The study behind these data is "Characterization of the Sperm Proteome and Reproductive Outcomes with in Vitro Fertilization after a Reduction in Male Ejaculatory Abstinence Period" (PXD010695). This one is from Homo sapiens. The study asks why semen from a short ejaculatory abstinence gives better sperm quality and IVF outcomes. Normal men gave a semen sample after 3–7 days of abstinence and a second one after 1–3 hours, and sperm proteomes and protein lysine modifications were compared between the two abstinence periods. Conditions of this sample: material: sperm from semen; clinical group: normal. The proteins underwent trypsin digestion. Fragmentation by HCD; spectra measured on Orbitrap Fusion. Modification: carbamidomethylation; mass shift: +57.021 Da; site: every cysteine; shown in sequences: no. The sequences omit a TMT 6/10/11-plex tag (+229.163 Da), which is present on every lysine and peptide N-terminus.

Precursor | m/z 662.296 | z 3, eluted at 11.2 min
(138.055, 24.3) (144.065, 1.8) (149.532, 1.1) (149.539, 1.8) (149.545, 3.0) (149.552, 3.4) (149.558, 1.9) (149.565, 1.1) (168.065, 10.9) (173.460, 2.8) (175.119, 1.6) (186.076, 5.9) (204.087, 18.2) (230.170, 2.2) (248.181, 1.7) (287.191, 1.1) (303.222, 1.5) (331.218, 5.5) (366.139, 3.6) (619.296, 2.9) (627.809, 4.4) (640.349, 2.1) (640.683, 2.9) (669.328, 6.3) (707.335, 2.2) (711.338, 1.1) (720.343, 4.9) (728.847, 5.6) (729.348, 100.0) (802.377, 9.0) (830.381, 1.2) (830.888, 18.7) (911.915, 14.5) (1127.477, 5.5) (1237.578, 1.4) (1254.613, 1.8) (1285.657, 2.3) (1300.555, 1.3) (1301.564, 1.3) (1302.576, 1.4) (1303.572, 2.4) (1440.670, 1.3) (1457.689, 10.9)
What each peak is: 175.12 = y1 +R, 331.22 = b1 +T, 303.22 = a1, 138.06 = HexNAc fragment, 144.07 = HexNAc fragment, 168.07 = HexNAc-2H2O, 186.08 = HexNAc-H2O, 204.09 = HexNAc, 366.14 = HexHexNAc, 627.81 = Y0++, 729.35 = Y1++, 830.89 = Y2++, 911.92 = Y3++, 1254.61 = Y0, 1457.69 = Y1, 230.17 = cleaved tag
Potential peptides:
- TPNCSQYR plus an N-glycan near 730 Da; its composition is open (prob. 0.90)
Neutral mass: 1983.866 Da